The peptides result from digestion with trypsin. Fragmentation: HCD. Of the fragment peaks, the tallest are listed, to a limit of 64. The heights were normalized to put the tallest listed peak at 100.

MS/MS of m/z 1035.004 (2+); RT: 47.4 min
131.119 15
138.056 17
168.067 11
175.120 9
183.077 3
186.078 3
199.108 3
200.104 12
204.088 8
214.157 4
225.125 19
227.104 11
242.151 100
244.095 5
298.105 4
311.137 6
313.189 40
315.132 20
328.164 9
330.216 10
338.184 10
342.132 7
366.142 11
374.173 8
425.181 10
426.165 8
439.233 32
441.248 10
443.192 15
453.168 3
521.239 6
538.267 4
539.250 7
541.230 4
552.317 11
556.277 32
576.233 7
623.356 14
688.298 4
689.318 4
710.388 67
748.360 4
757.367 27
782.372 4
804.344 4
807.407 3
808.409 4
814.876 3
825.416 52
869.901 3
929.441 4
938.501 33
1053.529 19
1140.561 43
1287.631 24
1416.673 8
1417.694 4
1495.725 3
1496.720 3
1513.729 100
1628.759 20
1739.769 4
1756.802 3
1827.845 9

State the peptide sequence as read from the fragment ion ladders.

The precursor at m/z 1035.004, charge 2+, has a neutral mass of 2067.993 Da.

y ions in order from the C-terminus, measured from water plus a proton (19.018):
y1 175.120: +156.102 = R
y2 338.184: +163.064 = Y
y3 439.233: +101.049 = T
y4 552.317: +113.084 = L/I
y5 623.356: +71.039 = A
y6 710.388: +87.032 = S
y7 825.416: +115.028 = maybe D
y8 938.501: +113.085 = L/I
y9 1053.529: +115.028 = D
y10 1140.561: +87.032 = S
y11 1287.631: +147.070 = F
y12 1416.673: +129.042 = E
y13 1513.729: +97.056 = P
y14 1628.759: +115.030 = D
y15 1756.802: +128.043 = Q
y16 1827.845: +71.043 = A
End of the y ladder to MH+: 241.16 = a gap (could be L/I + Q, in either order)

The b ions, taken from the N-terminus, build up from a proton (1.007):
b2 242.151: +241.144 = a gap (could be L/I + Q, in either order)
b3 313.189: +71.038 = A
b4 441.248: +128.059 = Q
b5 556.277: +115.029 = D
b7 782.372: +226.095 = a gap (could be E + P, in either order)
b8 929.441: +147.069 = F

These steps get as far as [241.144 Da]AQDPEFSDL[115.028 Da]SALTYR, leaving the gaps open. Read L as L or I.

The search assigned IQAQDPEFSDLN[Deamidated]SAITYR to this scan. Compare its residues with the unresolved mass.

241.144 = IQ (calculated 241.143)
115.028 = N[Deamidated] (calculated 115.027)
Calculated mass 2067.975 Da; observed 2067.993 Da.

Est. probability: 0.99
Explained peaks: y1 = 175.120; int. PE-CO = 199.108; int. QA = 200.104; a2 = 214.157; b2-NH3 = 225.125; int. PE = 227.104; b2 = 242.151; int. QD = 244.095; b3 = 313.189; int. AQD = 315.132; int. QAQ = 328.164; y2 = 338.184; int. DPE = 342.132; int. PEF = 374.173; y3 = 439.233; b4 = 441.248; int. QAQD = 443.192; b5-H2O = 538.267; b5-NH3 = 539.250; y4 = 552.317; b5 = 556.277; int. PEFSD = 576.233; y5 = 623.356; int. PEFSDL = 689.318; y6 = 710.388; y13-H2O(2+) = 748.360; y13(2+) = 757.367; b7 = 782.372; y7-H2O = 807.407; y14(2+) = 814.876; y7 = 825.416; y15-H2O(2+) = 869.901; b8 = 929.441; y8 = 938.501; y9 = 1053.529; y10 = 1140.561; y11 = 1287.631; y12 = 1416.673; y13-H2O = 1495.725; y13-H2O+i = 1496.720; y13 = 1513.729; y14 = 1628.759; y15 = 1756.802; y16 = 1827.845